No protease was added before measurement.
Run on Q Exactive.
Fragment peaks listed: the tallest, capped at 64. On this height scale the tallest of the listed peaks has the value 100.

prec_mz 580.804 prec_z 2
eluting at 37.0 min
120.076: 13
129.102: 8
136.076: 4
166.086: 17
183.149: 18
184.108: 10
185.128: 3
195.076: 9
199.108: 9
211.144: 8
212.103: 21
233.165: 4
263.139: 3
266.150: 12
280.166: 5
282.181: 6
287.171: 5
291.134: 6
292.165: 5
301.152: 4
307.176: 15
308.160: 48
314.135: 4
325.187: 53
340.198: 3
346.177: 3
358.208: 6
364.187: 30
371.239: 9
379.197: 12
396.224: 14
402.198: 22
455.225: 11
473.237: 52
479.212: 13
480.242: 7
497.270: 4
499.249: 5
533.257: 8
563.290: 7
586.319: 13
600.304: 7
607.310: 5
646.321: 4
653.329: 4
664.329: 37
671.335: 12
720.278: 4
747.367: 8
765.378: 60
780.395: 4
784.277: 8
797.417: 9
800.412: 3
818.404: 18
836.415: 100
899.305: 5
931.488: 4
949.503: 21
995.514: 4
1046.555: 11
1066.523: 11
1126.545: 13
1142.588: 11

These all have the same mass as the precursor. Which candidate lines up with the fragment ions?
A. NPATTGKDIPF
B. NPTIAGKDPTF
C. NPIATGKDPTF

C (NPIATGKDPTF). Matched ions (b and y): 6 for A, 11 for B and 15 for C.

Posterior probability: 99%
Annotated peaks: [(166.086, "y1"), (183.149, "internal PI-CO"), (184.108, "a2"), (185.128, "internal IA"), (195.076, "b2-NH3"), (199.108, "internal PT"), (211.144, "internal PI"), (212.103, "b2"), (282.181, "internal PIA"), (287.171, "internal TGK"), (301.152, "internal GKD"), (307.176, "b3-H2O"), (308.160, "b3-NH3"), (314.135, "internal DPT"), (325.187, "b3"), (346.177, "y3-H2O"), (358.208, "internal ATGK"), (364.187, "y3"), (379.197, "b4-NH3"), (396.224, "b4"), (402.198, "internal TGKD"), (479.212, "y4"), (480.242, "b5-NH3"), (497.270, "b5"), (607.310, "y5"), (646.321, "y6-H2O"), (664.329, "y6"), (747.367, "y7-H2O"), (765.378, "y7"), (780.395, "b8-NH3"), (797.417, "b8"), (818.404, "y8-H2O"), (836.415, "y8"), (931.488, "y9-H2O"), (949.503, "y9"), (995.514, "b10"), (1046.555, "y10")]